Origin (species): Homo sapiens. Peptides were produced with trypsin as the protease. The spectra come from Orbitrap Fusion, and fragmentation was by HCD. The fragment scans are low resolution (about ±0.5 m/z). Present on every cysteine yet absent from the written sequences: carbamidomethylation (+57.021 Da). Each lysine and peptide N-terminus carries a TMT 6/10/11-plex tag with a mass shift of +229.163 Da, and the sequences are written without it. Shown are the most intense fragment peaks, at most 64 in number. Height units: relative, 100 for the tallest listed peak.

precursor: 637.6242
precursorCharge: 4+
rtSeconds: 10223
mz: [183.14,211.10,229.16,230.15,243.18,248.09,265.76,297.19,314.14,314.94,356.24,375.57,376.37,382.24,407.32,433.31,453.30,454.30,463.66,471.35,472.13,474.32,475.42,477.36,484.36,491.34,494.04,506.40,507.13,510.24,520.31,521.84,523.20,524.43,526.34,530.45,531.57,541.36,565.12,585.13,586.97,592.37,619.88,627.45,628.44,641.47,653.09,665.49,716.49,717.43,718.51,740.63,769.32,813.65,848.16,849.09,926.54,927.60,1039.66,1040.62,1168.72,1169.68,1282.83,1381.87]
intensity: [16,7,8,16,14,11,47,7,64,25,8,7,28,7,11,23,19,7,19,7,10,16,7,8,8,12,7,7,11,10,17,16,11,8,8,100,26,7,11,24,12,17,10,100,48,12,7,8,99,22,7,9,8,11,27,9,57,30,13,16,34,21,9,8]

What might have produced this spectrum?
DELEPLLELVEQGIIPPGK
Posterior probability: 99%
Lower-ranked matches: none found

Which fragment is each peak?
376.37: y1, 433.31: y2, 530.45: y3, 265.76: y3^2, 627.45: y4, 314.14: y4^2, 740.63: y5, 474.32: b2, 716.49: b4, 407.32: b5^2, 926.54: b6, 1039.66: b7, 1168.72: b8, 641.47: b9^2, 848.16: b13^2, 475.42: b2 iso1, 531.57: y3 iso1, 628.44: y4 iso1, 717.43: b4 iso1, 927.60: b6 iso1, 1169.68: b8 iso1